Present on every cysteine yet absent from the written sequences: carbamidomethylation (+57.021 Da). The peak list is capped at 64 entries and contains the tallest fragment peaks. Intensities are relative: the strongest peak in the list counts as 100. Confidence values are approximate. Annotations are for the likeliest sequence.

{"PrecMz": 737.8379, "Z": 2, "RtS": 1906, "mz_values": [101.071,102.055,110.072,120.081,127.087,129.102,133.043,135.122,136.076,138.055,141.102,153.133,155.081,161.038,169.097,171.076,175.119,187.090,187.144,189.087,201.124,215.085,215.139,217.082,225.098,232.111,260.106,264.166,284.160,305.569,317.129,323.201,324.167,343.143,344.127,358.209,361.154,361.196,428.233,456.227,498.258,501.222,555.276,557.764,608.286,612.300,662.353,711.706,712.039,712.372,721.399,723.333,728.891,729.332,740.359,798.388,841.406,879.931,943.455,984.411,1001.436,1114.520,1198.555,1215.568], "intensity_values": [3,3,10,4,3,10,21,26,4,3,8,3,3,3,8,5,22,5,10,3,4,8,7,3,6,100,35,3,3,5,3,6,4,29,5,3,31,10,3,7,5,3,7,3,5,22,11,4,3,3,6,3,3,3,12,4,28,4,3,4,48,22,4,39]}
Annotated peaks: a2 (232.11) | y8 (1001.44) | y10 (1215.57) | b2 (260.11) | b3 (361.15) | b3-H2O (343.14) | y7 (841.41) | y1 (175.12) | y5 (612.30) | y9 (1114.52) | a1 (133.04) | y6 (740.36) | int(TL-CO) (187.14) | y2 (361.20) | imm. H (110.07) | int(TL) (215.14) | b4-H2O (456.23) | y4 (555.28) | y3 (498.26) | y10 2+ (608.29) | y8-NH3 (984.41) | int(VT) (201.12) | y8 2+ (501.22) | y9 2+ (557.76) | imm. Q (101.07) | y6-NH3 (723.33)
Best match: CVTLCTQGGHWR - 0.99
Theoretical neutral mass: 1473.6605 Da
Share of listed intensity explained: 72%
Bonds covered: 10 of 11
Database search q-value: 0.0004
Source protein: Bone marrow proteoglycan (Prg2, Q61878)
Protein positions: 198-209
Order taken from the database: C1-V2

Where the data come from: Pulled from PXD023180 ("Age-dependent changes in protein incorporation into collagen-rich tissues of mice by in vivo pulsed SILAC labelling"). The sample was taken from Mus musculus. Sample conditions: treatment: pulsed SILAC heavy lysine diet. The peptides result from digestion with trypsin. Tandem mass spectra were obtained by HCD.